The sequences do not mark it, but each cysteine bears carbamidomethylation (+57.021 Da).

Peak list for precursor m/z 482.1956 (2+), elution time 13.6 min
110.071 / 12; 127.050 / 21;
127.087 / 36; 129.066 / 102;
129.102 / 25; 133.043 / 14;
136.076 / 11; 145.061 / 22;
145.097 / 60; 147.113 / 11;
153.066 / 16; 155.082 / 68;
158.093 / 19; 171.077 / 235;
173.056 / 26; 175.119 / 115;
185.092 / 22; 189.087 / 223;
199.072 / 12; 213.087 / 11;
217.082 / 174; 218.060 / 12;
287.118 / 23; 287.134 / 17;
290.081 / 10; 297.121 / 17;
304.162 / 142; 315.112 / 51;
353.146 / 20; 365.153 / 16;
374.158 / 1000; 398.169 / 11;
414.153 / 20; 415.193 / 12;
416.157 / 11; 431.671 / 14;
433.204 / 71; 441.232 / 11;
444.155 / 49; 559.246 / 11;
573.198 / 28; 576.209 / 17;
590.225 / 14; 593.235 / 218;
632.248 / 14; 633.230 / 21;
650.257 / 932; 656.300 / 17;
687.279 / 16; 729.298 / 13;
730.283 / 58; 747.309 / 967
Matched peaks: 175.119 y1 +R; 304.162 y2 +E; 433.204 y3 +E; 593.235 y4 +C; 297.121 y4^2; 650.257 y5 +G; 747.309 y6 +P; 374.158 y6^2; 431.671 y7^2 +D; 217.082 b2 +TD; 158.093 y1-NH3; 287.134 y2-NH3; 415.193 y3-H2O; 576.209 y4-NH3; 632.248 y5-H2O; 633.230 y5-NH3; 729.298 y6-H2O; 730.283 y6-NH3; 365.153 y6-H2O^2; 199.072 b2-H2O; 353.146 b4-H2O; 189.087 a2; 127.087 int. PG-CO; 155.082 int. PG; 185.092 int. DP-CO; 213.087 int. DP; 218.060 int. GC; 290.081 int. CE; 315.112 int. PGC; 444.155 int. PGCE; 573.198 int. PGCEE; 133.043 C(cam) immonium
Interpretation: TDPGCEER - 0.99
Modifications: only the fixed ones
Explained intensity: 87%
Bond coverage: 7 of 7
Organism: Homo sapiens
Order not fixed by the main ion series: none

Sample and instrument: The biological material was derived from Homo sapiens. The sample: clinical group: histologically normal; time: adult; material: natural killer cells; extract: SDS-PAGE gel protein fractionation; method: gel fractionation, LTQ Orbitrap Elite; fraction: 19. Proteins were subjected to digestion with trypsin. How were the ions fragmented? By HCD.